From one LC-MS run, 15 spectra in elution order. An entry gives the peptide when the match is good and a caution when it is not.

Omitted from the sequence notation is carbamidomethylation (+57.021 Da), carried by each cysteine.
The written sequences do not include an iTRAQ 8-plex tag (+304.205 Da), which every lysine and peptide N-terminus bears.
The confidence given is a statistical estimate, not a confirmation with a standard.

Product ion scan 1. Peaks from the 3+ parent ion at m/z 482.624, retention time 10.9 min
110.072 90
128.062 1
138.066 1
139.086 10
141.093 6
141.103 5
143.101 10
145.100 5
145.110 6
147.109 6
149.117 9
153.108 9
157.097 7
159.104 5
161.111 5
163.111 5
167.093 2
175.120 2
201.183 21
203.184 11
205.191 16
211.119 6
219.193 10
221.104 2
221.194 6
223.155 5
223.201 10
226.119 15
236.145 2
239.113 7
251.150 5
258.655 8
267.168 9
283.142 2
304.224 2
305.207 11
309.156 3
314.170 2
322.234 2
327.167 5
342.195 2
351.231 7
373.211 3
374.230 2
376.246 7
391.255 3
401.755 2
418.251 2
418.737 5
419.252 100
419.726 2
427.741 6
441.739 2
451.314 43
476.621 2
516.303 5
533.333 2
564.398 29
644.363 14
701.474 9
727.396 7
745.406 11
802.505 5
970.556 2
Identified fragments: 451.314 -> y1+ +K; 564.398 -> y2+ +L; 351.231 -> y3++ +H; 802.505 -> y4+ +T; 401.755 -> y4++; 419.252 -> b1+ +N; 516.303 -> b2+ +P; 644.363 -> b3+ +Q; 745.406 -> b4+ +T; 441.739 -> b5++ +H; 727.396 -> b4-H2O+; 391.255 -> a1+; 476.621 -> parent-H2O+++; 211.119 -> int TH-CO; 221.104 -> int TH-H2O; 223.155 -> int HL-CO; 226.119 -> int PQ; 239.113 -> int TH; 251.150 -> int HL; 110.072 -> immonium H
Ranking:
1) NPQTHLK (0.90)
Modified residues: only the fixed ones | Neutral mass: 1444.850 Da | Residues whose order the peaks leave open: none

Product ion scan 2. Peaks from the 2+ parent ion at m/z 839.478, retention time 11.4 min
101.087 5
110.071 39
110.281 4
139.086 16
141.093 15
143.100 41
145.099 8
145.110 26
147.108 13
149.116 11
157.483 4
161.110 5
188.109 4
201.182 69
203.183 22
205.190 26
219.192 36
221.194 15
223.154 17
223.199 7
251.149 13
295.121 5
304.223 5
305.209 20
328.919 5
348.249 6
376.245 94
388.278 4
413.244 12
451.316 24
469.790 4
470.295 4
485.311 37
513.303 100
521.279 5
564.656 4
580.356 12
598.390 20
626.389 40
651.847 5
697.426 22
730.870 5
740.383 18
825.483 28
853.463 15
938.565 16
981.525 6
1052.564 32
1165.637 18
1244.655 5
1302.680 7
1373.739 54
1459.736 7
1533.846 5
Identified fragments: 451.316 -> y1+ +K; 580.356 -> y2+ +E; 740.383 -> y3+ +C; 853.463 -> y4+ +L; 981.525 -> y5+ +Q; 1052.564 -> y6+ +A; 1165.637 -> y7+ +I; 1302.680 -> y8+ +H; 651.847 -> y8++; 376.245 -> b1+ +A; 513.303 -> b2+ +H; 626.389 -> b3+ +I; 697.426 -> b4+ +A; 825.483 -> b5+ +Q; 413.244 -> b5++; 938.565 -> b6+ +L; 469.790 -> b6++; 348.249 -> a1+; 485.311 -> a2+; 598.390 -> a3+; 223.154 -> int HI-CO; 251.149 -> int HI; 110.071 -> immonium H; 305.209 -> intact tag; 470.295 -> b6++ M+1
Ranking:
1) AHIAQLCEK (0.99)
Modified residues: only the fixed ones | Neutral mass: 1676.941 Da | Residues whose order the peaks leave open: none

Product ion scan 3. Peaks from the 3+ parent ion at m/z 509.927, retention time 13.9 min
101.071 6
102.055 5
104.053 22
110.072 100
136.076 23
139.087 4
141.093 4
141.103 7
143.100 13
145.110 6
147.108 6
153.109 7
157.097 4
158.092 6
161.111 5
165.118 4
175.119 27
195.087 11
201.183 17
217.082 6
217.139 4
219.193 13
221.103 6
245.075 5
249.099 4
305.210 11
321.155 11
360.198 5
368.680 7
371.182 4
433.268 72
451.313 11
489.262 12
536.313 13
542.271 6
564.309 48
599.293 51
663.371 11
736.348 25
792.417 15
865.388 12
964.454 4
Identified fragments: 175.119 -> y1+ +R; 542.271 -> y4+ +GFY; 599.293 -> y5+ +G; 736.348 -> y6+ +H; 368.680 -> y6++; 865.388 -> y7+ +E; 964.454 -> y8+ +V; 433.268 -> b1+ +Q; 564.309 -> b2+ +M; 663.371 -> b3+ +V; 792.417 -> b4+ +E; 158.092 -> y1-NH3+; 321.155 -> y2-NH3+; 536.313 -> a2+; 195.087 -> int HG; 101.071 -> immonium Q; 102.055 -> immonium E; 104.053 -> immonium M; 110.072 -> immonium H; 136.076 -> immonium Y; 305.210 -> intact tag
Ranking:
1) QMVEHGGFYR (0.99)
Modified residues: only the fixed ones | Neutral mass: 1526.759 Da | Residues whose order the peaks leave open: G7-Y9

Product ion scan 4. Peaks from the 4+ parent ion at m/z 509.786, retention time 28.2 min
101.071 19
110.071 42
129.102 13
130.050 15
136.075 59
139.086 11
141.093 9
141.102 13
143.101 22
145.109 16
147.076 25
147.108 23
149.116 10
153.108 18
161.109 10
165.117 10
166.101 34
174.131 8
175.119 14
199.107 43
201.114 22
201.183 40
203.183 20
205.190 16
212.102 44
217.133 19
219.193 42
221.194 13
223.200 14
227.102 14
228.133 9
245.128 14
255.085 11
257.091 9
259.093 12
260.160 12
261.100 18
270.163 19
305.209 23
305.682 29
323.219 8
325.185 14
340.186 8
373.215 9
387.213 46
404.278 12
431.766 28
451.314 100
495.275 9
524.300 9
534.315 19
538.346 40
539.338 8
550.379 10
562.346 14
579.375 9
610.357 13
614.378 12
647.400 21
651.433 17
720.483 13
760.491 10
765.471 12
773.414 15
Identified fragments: 451.314 -> y1+ +K; 579.375 -> y2+ +Q; 270.163 -> b2++ +PH; 610.357 -> b3+ +A; 305.682 -> b3++; 773.414 -> b4+ +Y; 387.213 -> b4++; 562.346 -> y2-NH3+; 101.071 -> immonium Q; 110.071 -> immonium H; 136.075 -> immonium Y; 305.209 -> intact tag
Ranking:
1) PHAYPFLTPEQK (0.90)
Modified residues: only the fixed ones | Neutral mass: 2035.115 Da | Residues whose order the peaks leave open: P1-H2, P5-E10

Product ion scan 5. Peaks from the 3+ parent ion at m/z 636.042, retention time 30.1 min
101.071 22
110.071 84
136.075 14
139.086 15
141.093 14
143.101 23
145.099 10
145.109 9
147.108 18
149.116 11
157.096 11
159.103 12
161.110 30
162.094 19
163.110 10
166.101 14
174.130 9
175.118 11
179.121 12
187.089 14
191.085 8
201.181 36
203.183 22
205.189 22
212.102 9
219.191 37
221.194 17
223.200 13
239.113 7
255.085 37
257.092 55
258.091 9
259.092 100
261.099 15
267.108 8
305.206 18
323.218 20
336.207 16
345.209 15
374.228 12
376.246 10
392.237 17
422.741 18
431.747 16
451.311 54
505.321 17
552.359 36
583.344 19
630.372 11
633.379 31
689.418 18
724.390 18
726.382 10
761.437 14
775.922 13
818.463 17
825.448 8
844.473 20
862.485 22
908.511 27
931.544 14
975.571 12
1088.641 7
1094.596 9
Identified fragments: 451.311 -> y1+ +K; 552.359 -> y2+ +T; 689.418 -> y3+ +H; 345.209 -> y3++; 818.463 -> y4+ +E; 931.544 -> y5+ +L; 392.237 -> b1+ +S; 505.321 -> b2+ +L; 633.379 -> b3+ +Q; 761.437 -> b4+ +Q; 862.485 -> b5+ +T; 975.571 -> b6+ +I; 1088.641 -> b7+ +L; 336.207 -> y3-H2O++; 844.473 -> b5-H2O+; 630.372 -> parent-NH3+++; 101.071 -> immonium Q; 110.071 -> immonium H; 305.206 -> intact tag
Ranking:
1) SLQQTILEHTK (0.99)
Modified residues: only the fixed ones | Neutral mass: 1905.104 Da | Residues whose order the peaks leave open: none

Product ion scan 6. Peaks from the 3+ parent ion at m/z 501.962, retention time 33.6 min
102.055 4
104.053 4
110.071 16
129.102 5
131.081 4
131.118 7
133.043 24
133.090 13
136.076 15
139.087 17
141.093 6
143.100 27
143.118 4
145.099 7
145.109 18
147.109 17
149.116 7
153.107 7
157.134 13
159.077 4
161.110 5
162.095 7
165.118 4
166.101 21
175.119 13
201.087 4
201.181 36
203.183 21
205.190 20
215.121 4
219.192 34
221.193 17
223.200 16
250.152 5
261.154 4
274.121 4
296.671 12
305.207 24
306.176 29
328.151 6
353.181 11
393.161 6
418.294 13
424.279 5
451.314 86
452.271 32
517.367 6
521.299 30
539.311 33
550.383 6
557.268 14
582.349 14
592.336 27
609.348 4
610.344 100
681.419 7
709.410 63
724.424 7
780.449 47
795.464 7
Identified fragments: 451.314 -> y1+ +K; 306.176 -> y2++ +C; 724.424 -> y3+ +L; 795.464 -> y4+ +A; 452.271 -> b1+ +F; 539.311 -> b2+ +S; 610.344 -> b3+ +A; 709.410 -> b4+ +V; 780.449 -> b5+ +A; 521.299 -> b2-H2O+; 592.336 -> b3-H2O+; 424.279 -> a1+; 582.349 -> a3+; 681.419 -> a4+; 131.081 -> int SA-CO; 159.077 -> int SA; 274.121 -> int LC; 133.043 -> immonium C(cam); 305.207 -> intact tag
Ranking:
1) FSAVALCK (0.99)
Modified residues: only the fixed ones | Neutral mass: 1502.864 Da | Residues whose order the peaks leave open: none

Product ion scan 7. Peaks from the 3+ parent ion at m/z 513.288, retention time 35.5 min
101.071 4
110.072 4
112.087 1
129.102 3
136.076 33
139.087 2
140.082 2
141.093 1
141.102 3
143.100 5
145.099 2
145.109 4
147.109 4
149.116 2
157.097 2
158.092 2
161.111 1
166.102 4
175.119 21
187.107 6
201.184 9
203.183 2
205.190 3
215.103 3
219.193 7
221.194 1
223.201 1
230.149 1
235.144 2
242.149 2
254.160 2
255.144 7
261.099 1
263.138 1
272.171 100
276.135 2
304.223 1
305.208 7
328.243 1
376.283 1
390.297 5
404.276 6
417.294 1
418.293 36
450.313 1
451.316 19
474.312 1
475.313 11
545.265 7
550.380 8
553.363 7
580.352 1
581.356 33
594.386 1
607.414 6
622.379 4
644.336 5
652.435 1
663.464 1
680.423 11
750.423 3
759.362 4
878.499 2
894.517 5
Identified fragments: 175.119 -> y1+ +R; 272.171 -> y2+ +P; 545.265 -> y5+ +GSE; 644.336 -> y6+ +V; 759.362 -> y7+ +D; 418.293 -> b1+ +I; 581.356 -> b2+ +Y; 680.423 -> b3+ +V; 894.517 -> b5+ +VD; 158.092 -> y1-NH3+; 254.160 -> y2-H2O+; 255.144 -> y2-NH3+; 390.297 -> a1+; 553.363 -> a2+; 652.435 -> a3+; 129.102 -> int VG-CO; 157.097 -> int VG; 187.107 -> int VD-CO; 215.103 -> int VD; 235.144 -> int YV-CO; 263.138 -> int YV; 112.087 -> immonium R-NH3; 136.076 -> immonium Y; 305.208 -> intact tag
Ranking:
1) IYVVDVGSEPR (0.99)
Modified residues: only the fixed ones | Neutral mass: 1536.842 Da | Residues whose order the peaks leave open: G7-E9

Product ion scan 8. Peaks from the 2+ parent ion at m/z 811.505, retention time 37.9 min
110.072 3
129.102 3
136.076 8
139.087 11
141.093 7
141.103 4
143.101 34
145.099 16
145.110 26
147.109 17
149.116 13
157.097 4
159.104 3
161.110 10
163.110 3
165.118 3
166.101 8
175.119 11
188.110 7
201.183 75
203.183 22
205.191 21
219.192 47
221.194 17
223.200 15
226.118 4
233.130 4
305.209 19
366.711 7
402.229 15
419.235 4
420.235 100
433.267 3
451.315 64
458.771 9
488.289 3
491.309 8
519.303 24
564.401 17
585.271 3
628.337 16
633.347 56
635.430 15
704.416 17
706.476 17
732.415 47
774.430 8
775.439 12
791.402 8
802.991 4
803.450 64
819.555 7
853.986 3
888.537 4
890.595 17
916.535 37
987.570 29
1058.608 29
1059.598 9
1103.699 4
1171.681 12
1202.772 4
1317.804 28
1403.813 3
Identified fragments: 451.315 -> y1+ +K; 564.401 -> y2+ +I; 635.430 -> y3+ +A; 706.476 -> y4+ +A; 819.555 -> y5+ +I; 890.595 -> y6+ +A; 1103.699 -> y8+ +NV; 1202.772 -> y9+ +V; 420.235 -> b1+ +D; 519.303 -> b2+ +V; 633.347 -> b3+ +N; 732.415 -> b4+ +V; 803.450 -> b5+ +A; 916.535 -> b6+ +I; 987.570 -> b7+ +A; 1058.608 -> b8+ +A; 1171.681 -> b9+ +I; 491.309 -> a2+; 704.416 -> a4+; 888.537 -> a6+; 802.991 -> parent-NH3++; 305.209 -> intact tag
Ranking:
1) DVNVAIAAIK (0.99)
Modified residues: only the fixed ones | Neutral mass: 1620.995 Da | Residues whose order the peaks leave open: none

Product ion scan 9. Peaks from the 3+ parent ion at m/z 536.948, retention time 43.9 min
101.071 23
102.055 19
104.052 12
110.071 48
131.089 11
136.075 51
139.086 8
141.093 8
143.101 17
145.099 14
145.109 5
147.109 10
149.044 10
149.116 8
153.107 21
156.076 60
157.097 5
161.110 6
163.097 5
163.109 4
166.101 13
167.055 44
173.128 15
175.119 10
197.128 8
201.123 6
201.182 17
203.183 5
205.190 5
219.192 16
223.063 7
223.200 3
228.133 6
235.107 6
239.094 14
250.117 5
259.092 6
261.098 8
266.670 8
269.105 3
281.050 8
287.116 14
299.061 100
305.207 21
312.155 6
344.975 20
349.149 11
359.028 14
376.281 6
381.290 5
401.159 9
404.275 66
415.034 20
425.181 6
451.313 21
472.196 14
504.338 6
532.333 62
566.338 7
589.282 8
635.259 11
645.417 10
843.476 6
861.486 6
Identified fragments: 156.076 -> y1+ +H; 287.116 -> y2+ +M; 401.159 -> y3+ +N; 472.196 -> y4+ +A; 635.259 -> y5+ +Y; 404.275 -> b1+ +V; 532.333 -> b2+ +Q; 645.417 -> b3+ +I; 861.486 -> b5+ +ES; 269.105 -> y2-H2O+; 843.476 -> b5-H2O+; 376.281 -> a1+; 504.338 -> a2+; 349.149 -> int YAN; 101.071 -> immonium Q; 102.055 -> immonium E; 104.052 -> immonium M; 110.071 -> immonium H; 136.075 -> immonium Y
Ranking:
1) VQIESLYANMH (0.99)
Modified residues: only the fixed ones | Neutral mass: 1607.822 Da | Residues whose order the peaks leave open: E4-S5

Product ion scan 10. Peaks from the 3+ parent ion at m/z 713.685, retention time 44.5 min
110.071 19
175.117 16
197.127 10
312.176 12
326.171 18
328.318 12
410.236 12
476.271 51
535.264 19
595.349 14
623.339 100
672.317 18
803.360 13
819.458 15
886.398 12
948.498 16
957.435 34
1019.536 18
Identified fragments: 175.117 -> y1+ +R; 535.264 -> y4+ +SIC; 672.317 -> y5+ +H; 803.360 -> y6+ +M; 476.271 -> b2+ +GN; 623.339 -> b3+ +F; 819.458 -> b5+ +PV; 948.498 -> b6+ +E; 1019.536 -> b7+ +A; 886.398 -> y7-CH4SO+; 957.435 -> y8-CH4SO+; 595.349 -> a3+; 197.127 -> int PV; 110.071 -> immonium H
Ranking:
1) GNFPVEAVAM[Oxidation]MHSICR (0.95)
2) GNFPVEAVAMM[Oxidation]HSICR (0.05)
Modified residues: oxidation on M10 | Neutral mass: 2138.033 Da | Residues whose order the peaks leave open: G1-N2, P4-V5, V8-M10, S13-C15

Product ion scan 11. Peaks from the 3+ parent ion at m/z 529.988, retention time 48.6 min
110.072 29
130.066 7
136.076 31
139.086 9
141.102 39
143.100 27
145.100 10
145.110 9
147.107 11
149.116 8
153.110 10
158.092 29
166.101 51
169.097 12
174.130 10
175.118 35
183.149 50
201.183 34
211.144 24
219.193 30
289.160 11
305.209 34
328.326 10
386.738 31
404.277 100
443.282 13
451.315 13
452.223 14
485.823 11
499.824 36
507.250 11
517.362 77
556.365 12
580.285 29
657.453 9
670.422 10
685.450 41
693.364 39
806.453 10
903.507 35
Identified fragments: 175.118 -> y1+ +R; 289.160 -> y3+ +GG; 452.223 -> y4+ +Y; 580.285 -> y5+ +Q; 693.364 -> y6+ +L; 806.453 -> y7+ +I; 903.507 -> y8+ +P; 404.277 -> b1+ +V; 517.362 -> b2+ +L; 685.450 -> b4+ +PA; 158.092 -> y1-NH3+; 657.453 -> a4+; 141.102 -> int PA-CO; 169.097 -> int PA; 183.149 -> int LP-CO; 211.144 -> int LP; 136.076 -> immonium Y; 305.209 -> intact tag
Ranking:
1) VLPAPILQYGGR (0.99)
Modified residues: only the fixed ones | Neutral mass: 1586.942 Da | Residues whose order the peaks leave open: P3-A4

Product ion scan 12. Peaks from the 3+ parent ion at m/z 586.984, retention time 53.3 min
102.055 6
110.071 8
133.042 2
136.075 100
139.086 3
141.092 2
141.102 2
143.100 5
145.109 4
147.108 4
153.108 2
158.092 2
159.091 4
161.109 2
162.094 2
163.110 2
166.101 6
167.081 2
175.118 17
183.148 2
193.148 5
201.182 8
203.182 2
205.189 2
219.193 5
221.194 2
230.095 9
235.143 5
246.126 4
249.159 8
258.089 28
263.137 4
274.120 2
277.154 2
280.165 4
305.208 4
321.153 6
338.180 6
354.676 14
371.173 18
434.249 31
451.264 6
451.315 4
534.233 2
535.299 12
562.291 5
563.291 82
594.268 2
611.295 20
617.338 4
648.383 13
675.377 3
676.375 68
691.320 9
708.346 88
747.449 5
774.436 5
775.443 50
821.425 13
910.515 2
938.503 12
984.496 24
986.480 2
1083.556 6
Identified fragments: 175.118 -> y1+ +R; 338.180 -> y2+ +Y; 451.264 -> y3+ +I; 611.295 -> y4+ +C; 708.346 -> y5+ +P; 354.676 -> y5++; 821.425 -> y6+ +L; 984.496 -> y7+ +Y; 1083.556 -> y8+ +V; 434.249 -> b1+ +E; 563.291 -> b2+ +E; 676.375 -> b3+ +I; 775.443 -> b4+ +V; 938.503 -> b5+ +Y; 158.092 -> y1-NH3+; 321.153 -> y2-NH3+; 594.268 -> y4-NH3+; 691.320 -> y5-NH3+; 535.299 -> a2+; 648.383 -> a3+; 747.449 -> a4+; 910.515 -> a5+; 230.095 -> int PC-CO; 235.143 -> int VY-CO; 246.126 -> int CI-CO; 249.159 -> int YL-CO; 258.089 -> int PC; 263.137 -> int VY; 274.120 -> int CI; 277.154 -> int YL; 371.173 -> int LPC; 534.233 -> int YLPC; 102.055 -> immonium E; 133.042 -> immonium C(cam); 136.075 -> immonium Y; 305.208 -> intact tag
Ranking:
1) EEIVYLPCIYR (0.99)
Modified residues: only the fixed ones | Neutral mass: 1757.930 Da | Residues whose order the peaks leave open: none

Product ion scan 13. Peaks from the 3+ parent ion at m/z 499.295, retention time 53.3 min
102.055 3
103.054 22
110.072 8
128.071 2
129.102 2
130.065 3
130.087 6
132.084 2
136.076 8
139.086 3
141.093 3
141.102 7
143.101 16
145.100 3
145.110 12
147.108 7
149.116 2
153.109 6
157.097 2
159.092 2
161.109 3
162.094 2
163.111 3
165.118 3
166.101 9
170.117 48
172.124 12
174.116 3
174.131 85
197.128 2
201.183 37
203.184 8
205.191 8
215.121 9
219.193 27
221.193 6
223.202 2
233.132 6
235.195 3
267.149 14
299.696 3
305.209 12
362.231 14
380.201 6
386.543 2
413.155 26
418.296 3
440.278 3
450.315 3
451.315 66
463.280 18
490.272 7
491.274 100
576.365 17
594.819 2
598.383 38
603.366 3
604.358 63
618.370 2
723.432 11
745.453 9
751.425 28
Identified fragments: 451.315 -> y1+ +K; 598.383 -> y2+ +F; 299.696 -> y2++; 745.453 -> y3+ +F; 362.231 -> b1+ +G; 491.274 -> b2+ +E; 604.358 -> b3+ +I; 751.425 -> b4+ +F; 463.280 -> a2+; 576.365 -> a3+; 723.432 -> a4+; 102.055 -> immonium E; 305.209 -> intact tag
Ranking:
1) GEIFFFK (0.50)
2) GELFFFK (0.50)
Neutral mass: 1494.863 Da

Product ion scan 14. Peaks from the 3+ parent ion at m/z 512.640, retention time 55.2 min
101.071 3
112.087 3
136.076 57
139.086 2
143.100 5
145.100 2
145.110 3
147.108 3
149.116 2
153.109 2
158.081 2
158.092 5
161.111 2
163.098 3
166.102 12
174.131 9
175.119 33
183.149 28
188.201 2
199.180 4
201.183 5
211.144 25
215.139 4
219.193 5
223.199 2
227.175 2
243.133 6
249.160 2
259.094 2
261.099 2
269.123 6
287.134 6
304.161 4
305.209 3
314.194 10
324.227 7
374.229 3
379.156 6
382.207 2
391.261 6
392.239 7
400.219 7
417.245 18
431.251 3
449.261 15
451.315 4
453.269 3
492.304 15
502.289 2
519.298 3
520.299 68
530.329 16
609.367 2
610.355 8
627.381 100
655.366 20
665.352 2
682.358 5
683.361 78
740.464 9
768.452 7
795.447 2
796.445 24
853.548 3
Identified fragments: 175.119 -> y1+ +R; 304.161 -> y2+ +E; 417.245 -> y3+ +L; 530.329 -> y4+ +L; 627.381 -> y5+ +P; 314.194 -> y5++; 740.464 -> y6+ +I; 853.548 -> y7+ +L; 392.239 -> b1+ +S; 449.261 -> b2+ +G; 520.299 -> b3+ +A; 683.361 -> b4+ +Y; 796.445 -> b5+ +L; 158.092 -> y1-NH3+; 287.134 -> y2-NH3+; 400.219 -> y3-NH3+; 609.367 -> y5-H2O+; 610.355 -> y5-NH3+; 431.251 -> b2-H2O+; 502.289 -> b3-H2O+; 665.352 -> b4-H2O+; 492.304 -> a3+; 655.366 -> a4+; 768.452 -> parent++; 183.149 -> int IP-CO; 199.180 -> int LI-CO; 211.144 -> int IP; 215.139 -> int LE-CO; 227.175 -> int LI; 243.133 -> int LE; 324.227 -> int LIP; 453.269 -> int PLLE; 112.087 -> immonium R-NH3; 136.076 -> immonium Y
Ranking:
1) SGAYLIPLLER (0.99)
Modified residues: only the fixed ones | Neutral mass: 1534.898 Da | Residues whose order the peaks leave open: none

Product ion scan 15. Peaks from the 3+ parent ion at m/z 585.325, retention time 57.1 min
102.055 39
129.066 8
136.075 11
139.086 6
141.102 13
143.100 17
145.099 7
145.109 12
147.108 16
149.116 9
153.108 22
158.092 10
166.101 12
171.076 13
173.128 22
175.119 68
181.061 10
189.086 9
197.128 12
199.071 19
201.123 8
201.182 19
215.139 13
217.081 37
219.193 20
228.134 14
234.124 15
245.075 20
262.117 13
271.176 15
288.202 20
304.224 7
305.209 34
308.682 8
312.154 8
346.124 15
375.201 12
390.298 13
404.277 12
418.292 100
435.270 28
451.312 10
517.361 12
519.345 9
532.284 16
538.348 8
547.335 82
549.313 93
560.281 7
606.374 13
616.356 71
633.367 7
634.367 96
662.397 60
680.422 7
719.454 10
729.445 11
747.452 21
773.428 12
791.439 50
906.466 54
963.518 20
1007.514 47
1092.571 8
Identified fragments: 175.119 -> y1+ +R; 288.202 -> y2+ +L; 435.270 -> y3+ +F; 549.313 -> y4+ +N; 662.397 -> y5+ +I; 791.439 -> y6+ +E; 906.466 -> y7+ +D; 1007.514 -> y8+ +T; 418.292 -> b1+ +L; 547.335 -> b2+ +E; 634.367 -> b3+ +S; 747.452 -> b4+ +L; 963.518 -> b6+ +TD; 1092.571 -> b7+ +E; 158.092 -> y1-NH3+; 271.176 -> y2-NH3+; 532.284 -> y4-NH3+; 773.428 -> y6-H2O+; 616.356 -> b3-H2O+; 729.445 -> b4-H2O+; 390.298 -> a1+; 519.345 -> a2+; 606.374 -> a3+; 719.454 -> a4+; 173.128 -> int SL-CO; 189.086 -> int ES-CO; 197.128 -> int LT-H2O; 199.071 -> int ES-H2O; 201.123 -> int SL; 215.139 -> int LT; 217.081 -> int ES; 228.134 -> int IN; 234.124 -> int NF-CO; 245.075 -> int DE; 262.117 -> int NF; 346.124 -> int TDE; 375.201 -> int INF; 102.055 -> immonium E
Ranking:
1) LESLTDEINFLR (0.99)
Modified residues: only the fixed ones | Neutral mass: 1752.953 Da | Residues whose order the peaks leave open: none

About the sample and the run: The protease here was trypsin. The peptides were measured on Q Exactive.